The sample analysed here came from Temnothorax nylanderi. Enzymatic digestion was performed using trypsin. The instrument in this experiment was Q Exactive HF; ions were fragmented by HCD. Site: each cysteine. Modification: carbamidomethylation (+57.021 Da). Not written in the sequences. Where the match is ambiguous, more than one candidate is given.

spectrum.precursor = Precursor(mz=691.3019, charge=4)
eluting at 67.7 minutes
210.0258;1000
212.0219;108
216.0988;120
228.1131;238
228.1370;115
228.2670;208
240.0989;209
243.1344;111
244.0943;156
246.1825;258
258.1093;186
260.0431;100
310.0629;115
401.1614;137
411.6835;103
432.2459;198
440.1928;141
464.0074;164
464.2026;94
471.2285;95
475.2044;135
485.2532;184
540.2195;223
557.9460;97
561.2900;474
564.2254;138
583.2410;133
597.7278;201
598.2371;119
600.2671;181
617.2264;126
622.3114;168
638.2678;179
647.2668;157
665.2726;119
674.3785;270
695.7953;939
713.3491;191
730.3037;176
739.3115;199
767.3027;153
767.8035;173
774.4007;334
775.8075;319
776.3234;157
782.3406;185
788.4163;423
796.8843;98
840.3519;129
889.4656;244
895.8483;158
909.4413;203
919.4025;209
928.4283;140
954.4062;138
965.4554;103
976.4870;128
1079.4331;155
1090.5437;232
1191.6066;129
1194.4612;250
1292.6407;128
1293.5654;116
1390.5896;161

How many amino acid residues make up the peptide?
21 amino acid residues.

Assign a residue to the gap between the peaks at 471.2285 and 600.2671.
They sit 129.0386 apart, and that matches glutamate (E) (residue mass 129.0426).

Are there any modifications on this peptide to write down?
The answer is no.

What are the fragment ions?
695.7953 y10++, 775.8075 y11++, 1194.4612 y8+, 540.2195 y7++, 919.4025 y6+, 597.7278 y8++, 713.3491 b6+, 782.3406 y5+, 485.2532 y3+, 600.2671 b5+, 638.2678 y9-H2O++, 767.8035 y11-NH3++ isotope, 622.3114 y4+, 1390.5896 y10+, 895.8483 y13-NH3++, 647.2668 y9++, 1079.4331 y7+, 767.3027 y11-NH3++, 583.2410 b5-NH3+, 228.1370 b2+, 471.2285 b4+, 464.2026 y10+++

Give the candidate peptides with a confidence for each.
- LNNEELLEQECPVDCHCHYFR: secure, 99%

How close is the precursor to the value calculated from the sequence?
With a calculated m/z of 691.2994, the error comes to +3.7 ppm.